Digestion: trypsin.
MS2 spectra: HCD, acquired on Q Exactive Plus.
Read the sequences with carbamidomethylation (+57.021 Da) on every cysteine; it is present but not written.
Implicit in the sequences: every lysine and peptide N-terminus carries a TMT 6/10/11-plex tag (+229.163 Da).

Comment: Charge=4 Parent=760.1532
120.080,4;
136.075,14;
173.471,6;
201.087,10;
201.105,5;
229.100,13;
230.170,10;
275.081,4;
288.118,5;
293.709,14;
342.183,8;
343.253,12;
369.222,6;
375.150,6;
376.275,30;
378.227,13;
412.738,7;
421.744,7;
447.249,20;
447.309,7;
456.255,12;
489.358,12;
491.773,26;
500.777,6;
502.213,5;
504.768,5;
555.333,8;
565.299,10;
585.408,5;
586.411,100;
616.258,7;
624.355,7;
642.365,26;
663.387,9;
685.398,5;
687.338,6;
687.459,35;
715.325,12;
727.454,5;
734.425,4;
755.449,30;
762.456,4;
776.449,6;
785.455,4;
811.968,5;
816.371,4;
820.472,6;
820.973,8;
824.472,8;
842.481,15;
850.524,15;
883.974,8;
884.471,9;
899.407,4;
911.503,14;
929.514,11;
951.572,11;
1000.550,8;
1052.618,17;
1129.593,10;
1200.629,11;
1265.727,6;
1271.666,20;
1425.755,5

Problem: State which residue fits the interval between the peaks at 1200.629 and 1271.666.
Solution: It works out to 71.037, which fits alanine (A) (residue mass 71.037).

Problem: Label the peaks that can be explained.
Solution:
376.28 y1+
489.36 y2+
586.41 y3+
293.71 y3++
687.46 y4+
850.52 y5+
951.57 y6+
1052.62 y7+
1265.73 y10+
1425.76 y11+
883.97 y14++
343.25 b1+
555.33 b3+
642.37 b4+
755.45 b5+
842.48 b6+
929.51 b7+
1000.55 b8+
1129.59 b9+
1200.63 b10+
1271.67 b11+
624.36 b4-H2O+
824.47 b6-H2O+
911.50 b7-H2O+
727.45 a5+
201.09 int(AE)
201.11 int(PM-CO)
229.10 int(PM)
275.08 int(CGG)
288.12 int(SAE)
342.18 int(PML)
375.15 int(SSAE)
502.21 int(PMLC)
616.26 int(PMLCGG)
136.08 imm. Y
230.17 tag ion
884.47 y14++ 13C

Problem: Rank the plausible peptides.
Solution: IPDSISSAEAAPMLCGGVTTYTPLK
Assignment confidence: 99%

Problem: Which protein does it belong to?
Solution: alcohol dehydrogenase (NADP(+)) (CTHT_0000590, G0RYU3, Chaetomium thermophilum), residues 156 to 180.

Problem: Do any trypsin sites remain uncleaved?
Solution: None were missed.

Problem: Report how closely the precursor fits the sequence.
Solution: -2.6 ppm, based on a calculated m/z of 760.1552.